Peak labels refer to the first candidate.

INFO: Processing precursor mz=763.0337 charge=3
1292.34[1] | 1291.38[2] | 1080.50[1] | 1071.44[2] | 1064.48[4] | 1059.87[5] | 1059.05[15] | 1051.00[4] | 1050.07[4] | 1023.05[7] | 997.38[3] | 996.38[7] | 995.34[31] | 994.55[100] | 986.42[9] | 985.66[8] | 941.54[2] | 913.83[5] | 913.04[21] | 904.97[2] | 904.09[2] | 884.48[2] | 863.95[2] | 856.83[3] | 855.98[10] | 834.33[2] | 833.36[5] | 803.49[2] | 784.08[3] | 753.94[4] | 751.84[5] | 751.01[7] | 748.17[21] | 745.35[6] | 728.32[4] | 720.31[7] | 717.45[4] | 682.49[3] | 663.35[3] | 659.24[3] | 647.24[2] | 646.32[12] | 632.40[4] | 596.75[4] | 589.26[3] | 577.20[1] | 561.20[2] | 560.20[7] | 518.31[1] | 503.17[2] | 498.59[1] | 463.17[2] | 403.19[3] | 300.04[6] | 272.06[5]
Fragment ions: 994.55 y16++, 913.04 y15++, 1059.05 y17++, 646.32 b10++, 855.98 y14++, 986.42 y16-NH3++, 985.66 y16-H2O++, 560.20 b4-NH3+, 720.31 y6+, 300.04 b2+, 272.06 a2+, 833.36 y7+, 717.45 y12++, 589.26 y5+, 403.19 y3+, 561.20 b4-NH3+ isotope, 463.17 b3+, 834.33 y7+ isotope, 577.20 b4+
Ranked matches:
- [Carbamidomethyl]-LEYNYNSHNVYIMADKQK (prob. 75%)
- LE[Carbamidomethyl]YNYNSHNVYIMADKQK (prob. 10%)
Localization is not certain.
Taxon: Aequorea victoria

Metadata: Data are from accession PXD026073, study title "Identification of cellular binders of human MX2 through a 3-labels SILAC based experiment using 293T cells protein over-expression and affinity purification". Source species: Homo sapiens. Sample details: strain: 293T; material: cell lysate; extract: streptavidin affinity purification. Digestion protease: trypsin. MS used: LTQ Orbitrap Velos. Fragment tolerance: 0.5 m/z.